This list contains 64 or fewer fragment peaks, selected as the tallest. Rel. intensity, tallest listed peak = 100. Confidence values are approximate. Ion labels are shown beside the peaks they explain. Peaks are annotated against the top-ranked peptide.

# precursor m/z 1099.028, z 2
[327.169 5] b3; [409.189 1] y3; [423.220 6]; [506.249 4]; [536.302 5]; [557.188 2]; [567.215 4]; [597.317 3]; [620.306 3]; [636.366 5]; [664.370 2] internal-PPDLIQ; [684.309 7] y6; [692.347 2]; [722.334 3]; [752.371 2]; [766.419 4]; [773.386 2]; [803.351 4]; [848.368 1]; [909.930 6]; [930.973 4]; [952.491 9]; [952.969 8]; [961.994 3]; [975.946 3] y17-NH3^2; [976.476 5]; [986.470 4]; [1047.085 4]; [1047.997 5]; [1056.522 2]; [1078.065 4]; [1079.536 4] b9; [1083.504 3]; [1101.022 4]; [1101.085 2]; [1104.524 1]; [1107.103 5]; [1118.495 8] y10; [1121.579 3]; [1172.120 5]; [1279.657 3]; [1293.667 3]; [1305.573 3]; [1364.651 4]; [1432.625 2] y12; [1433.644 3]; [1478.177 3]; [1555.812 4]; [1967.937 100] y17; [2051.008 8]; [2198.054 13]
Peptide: TQPPDLIQWAAEYFGAM(ox)SR, 0.90
Mods: oxidation on M17; Formula: C99H145N25O30S; Calculated mass: 2196.0310 Da; Bonds covered: 6 of 18

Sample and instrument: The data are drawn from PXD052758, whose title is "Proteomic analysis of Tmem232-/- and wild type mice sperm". The sample was sourced from Mus musculus. Experimental condition: material: sperm from caudal epididymis; time: 8 weeks old; multiplexed genotypes: Tmem232 knockout and wild type. Digestion of the proteins employed trypsin. Note that the instrument was timsTOF Pro. Peaks come from MaxQuant's processed lists, in which most multiply charged fragments are given as 1+.